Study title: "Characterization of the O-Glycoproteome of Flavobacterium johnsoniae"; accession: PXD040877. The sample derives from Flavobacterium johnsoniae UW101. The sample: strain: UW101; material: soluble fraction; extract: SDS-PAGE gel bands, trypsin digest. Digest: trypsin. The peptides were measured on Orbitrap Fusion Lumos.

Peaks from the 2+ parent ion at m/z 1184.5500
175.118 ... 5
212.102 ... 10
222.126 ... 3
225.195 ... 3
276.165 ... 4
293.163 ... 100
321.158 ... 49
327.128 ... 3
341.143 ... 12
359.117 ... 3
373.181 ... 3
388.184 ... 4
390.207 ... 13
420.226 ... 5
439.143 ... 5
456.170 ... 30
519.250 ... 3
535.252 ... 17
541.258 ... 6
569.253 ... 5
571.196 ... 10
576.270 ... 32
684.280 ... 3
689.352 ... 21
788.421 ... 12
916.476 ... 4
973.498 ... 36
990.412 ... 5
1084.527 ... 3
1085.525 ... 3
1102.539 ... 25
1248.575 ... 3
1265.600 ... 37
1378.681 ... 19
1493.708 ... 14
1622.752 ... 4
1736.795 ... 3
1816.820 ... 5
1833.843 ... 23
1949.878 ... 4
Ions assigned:
mz,ion
175.118,y1
212.102,internal-PN
276.165,y2
293.163,a2
321.158,b2
327.128,internal-DPN
341.143,internal-PNE
359.117,internal-NED
373.181,y3-NH3
390.207,y3
420.226,b3
456.170,internal-DPNE
519.250,y4
535.252,b4
569.253,internal-PNEDI
576.270,y5
689.352,y6
788.421,y7
916.476,y8
973.498,y9
990.412,b8
1084.527,y10-H2O
1085.525,y10-H2O iso1
1102.539,y10
1248.575,y11-NH3
1265.600,y11
1378.681,y12
1493.708,y13
1622.752,y14
1736.795,y15
1816.820,y16-NH3
1833.843,y16
Candidate: [+26.0157]-FFVDPNEDIYEGQVIGENTR
Estimated confidence: 85%
Modified residues: an acetaldehyde adduct on the N-terminus
Calculated monoisotopic mass: 2367.1019 Da
Error: -6.9 ppm
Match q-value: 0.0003
Protein match: Large ribosomal subunit assembly factor BipA (bipA, A5FA32)
Protein positions: 506-525
Protein's organism: Flavobacterium johnsoniae
Neutral mass: 2367.085 Da
Residues whose order the peaks leave open: F1-F2